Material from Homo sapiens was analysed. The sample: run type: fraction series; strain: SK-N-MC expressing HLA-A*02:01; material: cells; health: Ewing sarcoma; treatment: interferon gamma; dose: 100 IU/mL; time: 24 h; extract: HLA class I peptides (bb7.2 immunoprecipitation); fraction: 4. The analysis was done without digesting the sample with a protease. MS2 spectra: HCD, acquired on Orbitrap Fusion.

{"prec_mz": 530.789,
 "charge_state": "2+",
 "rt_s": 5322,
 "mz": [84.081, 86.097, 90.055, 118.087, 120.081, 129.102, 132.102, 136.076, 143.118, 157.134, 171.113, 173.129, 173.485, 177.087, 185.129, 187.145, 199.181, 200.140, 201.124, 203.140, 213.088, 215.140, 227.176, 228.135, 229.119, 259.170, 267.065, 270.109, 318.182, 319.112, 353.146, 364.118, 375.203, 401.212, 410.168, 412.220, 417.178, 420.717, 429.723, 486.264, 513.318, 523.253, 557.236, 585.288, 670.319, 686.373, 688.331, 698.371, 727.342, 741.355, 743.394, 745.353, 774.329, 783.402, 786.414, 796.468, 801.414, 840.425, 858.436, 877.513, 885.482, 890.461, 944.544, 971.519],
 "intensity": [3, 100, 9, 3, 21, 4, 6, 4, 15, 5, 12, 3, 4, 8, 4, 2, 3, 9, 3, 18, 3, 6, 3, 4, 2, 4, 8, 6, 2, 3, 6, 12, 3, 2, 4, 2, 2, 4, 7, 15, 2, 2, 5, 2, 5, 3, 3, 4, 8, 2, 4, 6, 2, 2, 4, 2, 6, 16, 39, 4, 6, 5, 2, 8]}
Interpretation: AVFGPDGTLLA (firm, 98%)
PTMs: none
Molecular formula: C49H77N11O15
Backbone bonds with an ion: 6 of 10
Source protein: Omega-amidase NIT2 (NIT2, Q9NQR4)
Location: 98-108
Taxon: Homo sapiens
Residues the ladder does not order: A1-V2, P5-T8
Annotation: Imm-L/I = 86.10, y1 = 90.06, Imm-F = 120.08, a2 = 143.12, b2 = 171.11, y2-18 = 185.13, internal TL-28 = 187.15, internal LL-28 = 199.18, y2 = 203.14, internal PD = 213.09, internal TL = 215.14, internal LL = 227.18, internal GPD = 270.11, b3 = 318.18, b4 = 375.20, internal FGPD = 417.18, y7 = 686.37, b8-18 = 727.34, y8 = 743.39, b8 = 745.35, b9-18 = 840.43, b9 = 858.44, y9 = 890.46, b10 = 971.52